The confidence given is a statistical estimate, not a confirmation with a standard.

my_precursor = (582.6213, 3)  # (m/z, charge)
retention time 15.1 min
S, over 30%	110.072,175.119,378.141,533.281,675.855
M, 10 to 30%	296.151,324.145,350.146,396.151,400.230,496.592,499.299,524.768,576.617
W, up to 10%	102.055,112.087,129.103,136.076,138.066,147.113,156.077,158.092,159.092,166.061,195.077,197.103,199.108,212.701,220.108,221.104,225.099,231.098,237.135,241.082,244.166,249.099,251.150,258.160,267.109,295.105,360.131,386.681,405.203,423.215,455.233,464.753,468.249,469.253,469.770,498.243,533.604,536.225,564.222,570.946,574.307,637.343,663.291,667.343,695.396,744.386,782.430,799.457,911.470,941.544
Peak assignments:
* 175.119 = y1+ +R
* 499.299 = y4+ +PVQ
* 799.457 = y7+ +SGR
* 400.230 = y7++
* 464.753 = y8++ +E
* 533.281 = y9++ +H
* 675.855 = y11++ +WV
* 744.386 = y12++ +H
* 496.592 = y12+++
* 396.151 = b3+ +EEH
* 158.092 = y1-NH3+
* 695.396 = y6-NH3+
* 782.430 = y7-NH3+
* 911.470 = y8-NH3+
* 524.768 = y9-NH3++
* 574.307 = y10-NH3++
* 667.343 = y11-NH3++
* 241.082 = b2-H2O+
* 378.141 = b3-H2O+
* 564.222 = b4-H2O+
* 663.291 = b5-H2O+
* 102.055 = a1+
* 231.098 = a2+
* 576.617 = precursor-H2O+++
* 237.135 = internal VH
* 249.099 = internal EH-H2O
* 267.109 = internal EH
* 296.151 = internal HW-CO
* 324.145 = internal HW
* 423.215 = internal HWV
* 110.072 = Imm-H
* 112.087 = Imm-R-NH3
* 159.092 = Imm-W
Best match: EEHWVHESGRPVQR
How sure: 99%
Close rivals: none
Mods: none | Formula: C75H112N26O23 | Theoretical neutral mass: 1744.8394 Da | Mass error: +1.5 ppm | Backbone bonds with an ion: 7 of 13 | From protein: Basement membrane-specific heparan sulfate proteoglycan core protein (HSPG2, P98160) | Residues: 666-679 | Specificity: one end was not made by the enzyme

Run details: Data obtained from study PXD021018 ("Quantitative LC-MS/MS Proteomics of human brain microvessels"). The analysed material came from Homo sapiens. Sample conditions: material: brain microvessels; extract: tryptic peptides (FASP). Proteolytic enzyme: trypsin. The fragmentation method was HCD, and the measurements were made on Q Exactive HF.